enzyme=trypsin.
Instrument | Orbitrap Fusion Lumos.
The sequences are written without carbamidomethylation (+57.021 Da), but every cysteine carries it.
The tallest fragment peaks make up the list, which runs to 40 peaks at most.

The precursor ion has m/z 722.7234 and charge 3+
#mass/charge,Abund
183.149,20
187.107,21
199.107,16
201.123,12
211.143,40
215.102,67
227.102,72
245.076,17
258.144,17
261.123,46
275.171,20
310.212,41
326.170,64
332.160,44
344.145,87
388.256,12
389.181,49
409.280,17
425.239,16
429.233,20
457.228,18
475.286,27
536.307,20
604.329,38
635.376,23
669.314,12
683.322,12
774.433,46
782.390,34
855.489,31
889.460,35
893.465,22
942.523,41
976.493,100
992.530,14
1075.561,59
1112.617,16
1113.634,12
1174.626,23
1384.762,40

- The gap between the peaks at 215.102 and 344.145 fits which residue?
  The spacing of 129.043 matches glutamate (E), whose residue mass is 129.043.

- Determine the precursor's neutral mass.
  The m/z less the proton mass (1.00728), all multiplied by 3, is 2165.148 Da.

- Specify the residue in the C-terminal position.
  Lysine, symbol K.

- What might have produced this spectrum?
  VDEIPEVPLVVSDGIESLQK [99%]

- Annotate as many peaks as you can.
  int(IP-CO) 183.15; a2 187.11; int(PE-CO) 199.11; int(SL) 201.12; int(IP) 211.14; b2 215.10; int(PE) 227.10; int(DE) 245.08; y2-NH3 258.14; y2 275.17; int(VPL) 310.21; int(PEV) 326.17; b3 344.15; y3 388.26; int(VPLV) 409.28; a4 429.23; b4 457.23; y4 475.29; int(PEVPL) 536.31; y5 604.33; int(PEVPLV) 635.38; b6 683.32; y7 774.43; b7 782.39; y8 889.46; y9 976.49; b9 992.53; y10 1075.56; y11 1174.63; y13 1384.76

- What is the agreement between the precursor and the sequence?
  Computed m/z 722.7229, giving +0.8 ppm error.